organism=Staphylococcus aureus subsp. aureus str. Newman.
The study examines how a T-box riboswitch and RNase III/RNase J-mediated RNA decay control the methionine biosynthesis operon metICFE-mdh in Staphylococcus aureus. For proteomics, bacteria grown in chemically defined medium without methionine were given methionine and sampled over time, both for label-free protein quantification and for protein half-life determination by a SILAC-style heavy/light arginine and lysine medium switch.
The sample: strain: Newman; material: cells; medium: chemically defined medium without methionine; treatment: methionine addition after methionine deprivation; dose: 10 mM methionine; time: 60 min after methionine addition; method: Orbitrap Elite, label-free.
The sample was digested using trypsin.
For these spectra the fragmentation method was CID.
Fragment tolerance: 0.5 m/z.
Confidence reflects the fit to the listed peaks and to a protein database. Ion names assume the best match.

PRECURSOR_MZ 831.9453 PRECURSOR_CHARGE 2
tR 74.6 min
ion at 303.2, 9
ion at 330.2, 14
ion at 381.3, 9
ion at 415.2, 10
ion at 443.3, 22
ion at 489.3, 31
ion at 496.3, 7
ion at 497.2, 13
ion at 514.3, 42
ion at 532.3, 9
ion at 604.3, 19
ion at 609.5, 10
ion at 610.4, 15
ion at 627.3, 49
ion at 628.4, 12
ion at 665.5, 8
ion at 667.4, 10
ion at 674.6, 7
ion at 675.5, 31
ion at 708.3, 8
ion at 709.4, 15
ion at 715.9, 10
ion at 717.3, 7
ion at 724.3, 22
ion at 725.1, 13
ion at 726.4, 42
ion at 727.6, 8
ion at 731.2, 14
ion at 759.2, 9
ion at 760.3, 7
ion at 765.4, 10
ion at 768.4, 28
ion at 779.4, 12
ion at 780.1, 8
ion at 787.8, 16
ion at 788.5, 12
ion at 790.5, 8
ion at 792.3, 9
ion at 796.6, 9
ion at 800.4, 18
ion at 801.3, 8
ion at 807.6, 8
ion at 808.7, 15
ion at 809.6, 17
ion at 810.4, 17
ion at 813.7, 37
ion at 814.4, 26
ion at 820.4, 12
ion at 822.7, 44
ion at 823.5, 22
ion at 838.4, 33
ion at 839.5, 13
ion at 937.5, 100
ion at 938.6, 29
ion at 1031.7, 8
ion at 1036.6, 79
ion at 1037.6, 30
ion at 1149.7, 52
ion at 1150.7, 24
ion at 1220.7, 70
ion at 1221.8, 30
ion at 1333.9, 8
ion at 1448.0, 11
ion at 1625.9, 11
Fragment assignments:
y8: 937.5
y9: 1036.6
y11: 1220.7
y10: 1149.7
b6: 627.3
prec-H2O 2+: 822.7
b5: 514.3
b7: 726.4
y7: 838.4
y6: 675.5
y4: 489.3
y9 M+1: 1037.6
y11 M+1: 1221.8
y8 M+1: 938.6
y10 M+1: 1150.7
y13 2+: 724.3
b4: 443.3
y5: 604.3
b6-NH3: 610.4
b7-NH3: 709.4
b3: 330.2
y7 M+1: 839.5
b5-NH3: 497.2
y7-H2O: 820.4
b6 M+1: 628.4
y13: 1448.0
b6-H2O: 609.5
a4 or y3-NH3: 415.2
y12 2+: 667.4
y2: 303.2
b7 M+1: 727.6
b7-H2O: 708.3
y12: 1333.9
b8-H2O: 807.6
b5-H2O: 496.3
Proposed sequence: (cam)-SANIALVVYADGEKR
Assignment confidence: 0.55
Alternative assignments: another sequence or form (0.45)
Observed mass: 1661.876 Da